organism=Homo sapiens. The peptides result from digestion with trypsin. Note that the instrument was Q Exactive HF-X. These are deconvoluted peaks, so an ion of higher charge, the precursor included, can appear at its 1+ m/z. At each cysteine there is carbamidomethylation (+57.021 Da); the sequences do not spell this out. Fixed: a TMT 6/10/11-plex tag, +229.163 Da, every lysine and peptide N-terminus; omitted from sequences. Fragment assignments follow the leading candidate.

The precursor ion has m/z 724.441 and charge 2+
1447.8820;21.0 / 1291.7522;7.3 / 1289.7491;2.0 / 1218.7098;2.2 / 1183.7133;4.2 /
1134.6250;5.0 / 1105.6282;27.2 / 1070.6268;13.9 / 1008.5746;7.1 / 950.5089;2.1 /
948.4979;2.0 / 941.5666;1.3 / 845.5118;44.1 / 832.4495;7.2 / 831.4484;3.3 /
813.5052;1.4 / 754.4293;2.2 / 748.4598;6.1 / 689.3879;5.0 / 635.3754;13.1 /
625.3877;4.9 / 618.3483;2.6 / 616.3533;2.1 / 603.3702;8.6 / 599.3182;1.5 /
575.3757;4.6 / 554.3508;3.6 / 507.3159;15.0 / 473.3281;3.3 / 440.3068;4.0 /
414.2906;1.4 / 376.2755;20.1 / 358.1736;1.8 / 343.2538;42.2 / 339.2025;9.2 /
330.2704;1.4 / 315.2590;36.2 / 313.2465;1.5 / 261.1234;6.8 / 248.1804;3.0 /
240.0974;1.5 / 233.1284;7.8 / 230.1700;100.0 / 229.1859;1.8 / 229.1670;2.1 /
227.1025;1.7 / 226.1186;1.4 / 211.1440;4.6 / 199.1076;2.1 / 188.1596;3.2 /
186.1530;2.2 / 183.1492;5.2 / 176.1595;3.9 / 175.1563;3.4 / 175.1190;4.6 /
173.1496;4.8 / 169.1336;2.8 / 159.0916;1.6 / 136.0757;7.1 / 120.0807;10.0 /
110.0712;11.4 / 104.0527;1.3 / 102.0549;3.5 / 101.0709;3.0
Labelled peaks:
y1 376.2755
y2 507.3159
y3 635.3754
y4 748.4598
y5 845.5118
y6 1008.5746
y7 1105.6282
b1 343.2538
b2 440.3068
b3 603.3702
b5 813.5052
b6 941.5666
y3-NH3 618.3483
a1 315.2590
a3 575.3757
p 1447.8820
int(PL-CO) 183.1492
int(PL) 211.1440
int(PY-CO) 233.1284
int(PY) 261.1234
int(PLQ) 339.2025
int(PYP) 358.1736
int(PYPLQ) 599.3182
immonium Q 101.0709
immonium M 104.0527
immonium Y 136.0757
whole tag 230.1700
First choice: LPYPLQMK
Reliability: high, 99%
PTMs: only the fixed ones
Share of listed intensity explained: 74%
Bond coverage: 7 of 7
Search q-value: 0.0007
Residues the ladder does not order: none